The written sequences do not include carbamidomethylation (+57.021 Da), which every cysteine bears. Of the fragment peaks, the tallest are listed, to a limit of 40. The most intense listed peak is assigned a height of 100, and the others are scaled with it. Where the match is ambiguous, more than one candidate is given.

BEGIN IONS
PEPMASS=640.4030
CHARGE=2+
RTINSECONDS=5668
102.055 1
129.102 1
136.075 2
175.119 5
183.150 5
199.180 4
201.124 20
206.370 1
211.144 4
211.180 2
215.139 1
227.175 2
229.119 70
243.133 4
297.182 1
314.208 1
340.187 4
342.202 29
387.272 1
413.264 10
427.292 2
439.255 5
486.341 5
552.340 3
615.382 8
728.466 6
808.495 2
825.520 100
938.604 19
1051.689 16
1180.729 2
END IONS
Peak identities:
m/z 175.119: y1
m/z 387.272: y3
m/z 486.341: y4
m/z 615.382: y5
m/z 728.466: y6
m/z 825.520: y7
m/z 413.264: y7++
m/z 938.604: y8
m/z 1051.689: y9
m/z 1180.729: y10
m/z 229.119: b2
m/z 342.202: b3
m/z 552.340: b5
m/z 808.495: y7-NH3
m/z 201.124: a2
m/z 314.208: a3
m/z 183.150: internal-LP-CO
m/z 199.180: internal-IL-CO
m/z 211.144: internal-LP
m/z 215.139: internal-EI-CO
m/z 227.175: internal-IL
m/z 243.133: internal-EI
m/z 340.187: internal-PLE
m/z 439.255: internal-PLEV
m/z 102.055: imm. E
Suggested sequence: VEILPLEVIVR
Match confidence: 99%
Next best: none
Formula: C60H106N14O16 | Calculated mass: 1278.7911 Da | Matched intensity: 97% | Bonds covered: 9 of 10 | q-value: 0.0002 | Neutral mass: 1278.791 Da | Stretches of unproven order: I9-V10

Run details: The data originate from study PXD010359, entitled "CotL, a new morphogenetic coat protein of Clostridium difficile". The biological material was derived from Clostridioides difficile 630. Recorded for this sample: strain: 630; material: spores; extract: total spore proteins, urea 8 M. Proteins were digested with trypsin. Peptides were fragmented with HCD and the spectra were recorded on Q Exactive HF.